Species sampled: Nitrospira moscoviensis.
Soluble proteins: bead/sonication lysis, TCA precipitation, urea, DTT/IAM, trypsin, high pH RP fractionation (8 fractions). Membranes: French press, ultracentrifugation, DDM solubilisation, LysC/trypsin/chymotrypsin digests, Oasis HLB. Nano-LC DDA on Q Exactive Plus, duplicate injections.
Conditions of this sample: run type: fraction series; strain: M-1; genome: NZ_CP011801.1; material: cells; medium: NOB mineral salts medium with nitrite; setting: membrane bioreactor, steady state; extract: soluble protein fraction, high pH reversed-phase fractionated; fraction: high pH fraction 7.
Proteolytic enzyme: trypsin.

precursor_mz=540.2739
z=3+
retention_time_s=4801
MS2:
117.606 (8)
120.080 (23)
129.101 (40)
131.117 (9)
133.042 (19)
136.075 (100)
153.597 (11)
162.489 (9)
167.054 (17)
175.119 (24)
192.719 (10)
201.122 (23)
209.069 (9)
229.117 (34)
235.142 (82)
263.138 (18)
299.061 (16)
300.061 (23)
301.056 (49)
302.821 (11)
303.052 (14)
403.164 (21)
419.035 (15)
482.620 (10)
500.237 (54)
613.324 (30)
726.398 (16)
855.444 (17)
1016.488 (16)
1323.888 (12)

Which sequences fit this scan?
YVVELC(cam)ELIGMHR
Probability: 0.99

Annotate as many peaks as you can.
y1 175.119, y4 500.237, y5 613.324, y6 726.398, y7 855.444, b2 263.138, a2 235.142, int. VE-CO 201.122, int. VE 229.117, int. ELC(cam) 403.164, C(cam) immonium 133.042, Y immonium 136.075

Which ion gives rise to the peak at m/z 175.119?
You are looking at y1 at m/z 175.119, which corresponds to the last residue (R), charge 1+.